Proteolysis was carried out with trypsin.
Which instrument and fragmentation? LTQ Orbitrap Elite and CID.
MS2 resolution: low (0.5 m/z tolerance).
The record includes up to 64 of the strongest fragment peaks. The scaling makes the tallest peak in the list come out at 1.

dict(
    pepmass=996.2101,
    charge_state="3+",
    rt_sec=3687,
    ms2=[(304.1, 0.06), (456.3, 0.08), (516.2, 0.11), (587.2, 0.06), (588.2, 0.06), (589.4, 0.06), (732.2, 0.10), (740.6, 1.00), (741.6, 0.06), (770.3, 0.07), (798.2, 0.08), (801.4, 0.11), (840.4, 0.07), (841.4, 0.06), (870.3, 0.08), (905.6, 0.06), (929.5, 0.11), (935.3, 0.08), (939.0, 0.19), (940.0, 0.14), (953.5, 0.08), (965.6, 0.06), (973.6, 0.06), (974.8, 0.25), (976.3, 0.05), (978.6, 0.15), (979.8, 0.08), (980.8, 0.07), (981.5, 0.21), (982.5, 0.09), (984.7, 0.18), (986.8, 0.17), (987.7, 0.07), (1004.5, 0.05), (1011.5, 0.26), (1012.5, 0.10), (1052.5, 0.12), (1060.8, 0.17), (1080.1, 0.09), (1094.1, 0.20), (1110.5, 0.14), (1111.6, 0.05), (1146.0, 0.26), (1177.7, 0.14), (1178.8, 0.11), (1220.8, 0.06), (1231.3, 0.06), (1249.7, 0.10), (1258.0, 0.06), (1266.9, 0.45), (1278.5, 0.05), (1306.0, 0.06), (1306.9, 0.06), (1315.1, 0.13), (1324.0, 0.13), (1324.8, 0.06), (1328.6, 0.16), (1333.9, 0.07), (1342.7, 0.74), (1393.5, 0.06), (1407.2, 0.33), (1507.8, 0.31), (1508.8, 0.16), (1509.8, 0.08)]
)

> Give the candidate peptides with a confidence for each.
AIRDAGLGLNPVAGSDNVRVPLPALSEER
Estimated confidence: very strong
Alternative assignments: nothing close

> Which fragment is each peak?
y2 (304.1); b4 (456.3); y13^2+ (740.6); y14^2+ (798.2); y7 (801.4); y16^2+ (870.3); y17^2+ (905.6); b19^2+ (939.0); a10 (953.5); b10 (981.5); b10 M+1 (982.5); y9 (1011.5); y9 M+1 (1012.5); y20^2+ (1060.8); b22^2+ (1094.1); y10 (1110.5); y10 M+1 (1111.6); y22^2+ (1146.0); b12 or b24^2+ (1177.7); a13 (1220.8); y11-NH3 (1249.7); y26^2+ (1324.0); b27^2+ (1342.7); b28^2+ (1407.2); b16 (1507.8); b16 M+1 (1508.8)

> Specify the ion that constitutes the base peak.
The peak at m/z 740.6 belongs to y13^2+, i.e. the last 13 residues (NVRVPLPALSEER), charge 2+.

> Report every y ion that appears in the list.
y2, y7, y9, y10, y13, y14, y16, y17, y20, y22 and y26.